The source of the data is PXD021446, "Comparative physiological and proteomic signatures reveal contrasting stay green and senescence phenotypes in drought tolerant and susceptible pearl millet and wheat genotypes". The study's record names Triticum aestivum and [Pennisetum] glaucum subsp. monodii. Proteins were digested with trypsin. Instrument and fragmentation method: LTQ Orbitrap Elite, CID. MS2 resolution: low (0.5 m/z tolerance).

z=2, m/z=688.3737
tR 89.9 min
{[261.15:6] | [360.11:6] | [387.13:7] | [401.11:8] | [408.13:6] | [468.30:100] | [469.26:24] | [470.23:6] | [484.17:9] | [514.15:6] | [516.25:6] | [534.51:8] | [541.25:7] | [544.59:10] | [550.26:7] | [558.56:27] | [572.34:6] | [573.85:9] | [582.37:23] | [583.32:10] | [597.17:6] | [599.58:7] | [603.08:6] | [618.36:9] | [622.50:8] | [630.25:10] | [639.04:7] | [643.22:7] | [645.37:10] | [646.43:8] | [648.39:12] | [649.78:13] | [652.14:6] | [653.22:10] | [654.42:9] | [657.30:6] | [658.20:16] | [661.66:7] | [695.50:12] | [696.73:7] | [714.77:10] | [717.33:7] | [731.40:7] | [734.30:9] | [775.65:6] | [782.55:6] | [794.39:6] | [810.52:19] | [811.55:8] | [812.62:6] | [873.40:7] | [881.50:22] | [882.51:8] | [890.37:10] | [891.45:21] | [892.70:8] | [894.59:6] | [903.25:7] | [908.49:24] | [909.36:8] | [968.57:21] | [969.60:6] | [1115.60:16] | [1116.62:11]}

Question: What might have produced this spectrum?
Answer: FLFSADLNPPVR
Assignment confidence: firm, 99%

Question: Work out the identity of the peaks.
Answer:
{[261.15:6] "b2" | [360.11:6] "?" | [387.13:7] "?" | [401.11:8] "?" | [408.13:6] "b3" | [468.30:100] "y4" | [469.26:24] "y4 iso1" | [470.23:6] "?" | [484.17:9] "?" | [514.15:6] "?" | [516.25:6] "?" | [534.51:8] "?" | [541.25:7] "?" | [544.59:10] "?" | [550.26:7] "?" | [558.56:27] "y10(2+)" | [572.34:6] "?" | [573.85:9] "?" | [582.37:23] "y5" | [583.32:10] "y5 iso1" | [597.17:6] "?" | [599.58:7] "?" | [603.08:6] "?" | [618.36:9] "?" | [622.50:8] "?" | [630.25:10] "?" | [639.04:7] "?" | [643.22:7] "?" | [645.37:10] "?" | [646.43:8] "?" | [648.39:12] "?" | [649.78:13] "?" | [652.14:6] "?" | [653.22:10] "?" | [654.42:9] "?" | [657.30:6] "?" | [658.20:16] "?" | [661.66:7] "?" | [695.50:12] "y6" | [696.73:7] "?" | [714.77:10] "?" | [717.33:7] "?" | [731.40:7] "?" | [734.30:9] "?" | [775.65:6] "?" | [782.55:6] "?" | [794.39:6] "b7" | [810.52:19] "y7" | [811.55:8] "y7 iso1" | [812.62:6] "?" | [873.40:7] "?" | [881.50:22] "y8" | [882.51:8] "y8 iso1" | [890.37:10] "?" | [891.45:21] "b8-NH3" | [892.70:8] "?" | [894.59:6] "?" | [903.25:7] "?" | [908.49:24] "b8" | [909.36:8] "b8 iso1" | [968.57:21] "y9" | [969.60:6] "y9 iso1" | [1115.60:16] "y10" | [1116.62:11] "y10 iso1"}

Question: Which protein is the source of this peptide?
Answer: Phosphoinositide phospholipase C (CFC21_015202, A0A9R1DVM9, Triticum aestivum), residues 104 to 115; number of other genes with the same peptide: 2.